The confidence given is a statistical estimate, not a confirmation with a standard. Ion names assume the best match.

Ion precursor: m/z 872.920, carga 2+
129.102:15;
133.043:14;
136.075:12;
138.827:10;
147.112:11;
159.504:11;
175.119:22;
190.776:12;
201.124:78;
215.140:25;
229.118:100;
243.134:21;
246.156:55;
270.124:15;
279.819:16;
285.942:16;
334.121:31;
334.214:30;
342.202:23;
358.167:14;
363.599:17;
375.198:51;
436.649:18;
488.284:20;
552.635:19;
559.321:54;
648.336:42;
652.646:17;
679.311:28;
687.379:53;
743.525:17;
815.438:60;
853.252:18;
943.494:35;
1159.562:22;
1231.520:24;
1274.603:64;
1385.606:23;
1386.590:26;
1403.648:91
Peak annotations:
175.119	y1
246.156	y2
375.198	y3
488.284	y4
559.321	y5
687.379	y6
815.438	y7
943.494	y8
1159.562	y10
1274.603	y11
1403.648	y12
229.118	b2
342.202	b3
201.124	a2
215.140	internal LE-CO
243.134	internal LE
Proposed peptides:
#1 DLLEDDTQQQALEAR - 99%
Theoretical neutral mass: 1743.8275 Da
Share of listed intensity explained: 63%
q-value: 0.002
Residues the ladder does not order: D1-L2, D6-T7

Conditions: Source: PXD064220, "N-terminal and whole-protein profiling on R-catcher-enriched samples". Sample details: organism: Homo sapiens; material: cell line lysate, R-catcher-enriched proteins; treatment: R-catcher pull-down (N-terminal arginylation binder); extract: whole-protein tryptic digest, high-pH RPLC fractionated; fraction: high-pH fraction 06. Cleaved with trypsin. Instrument used: Q Exactive. Fragmentation used: HCD.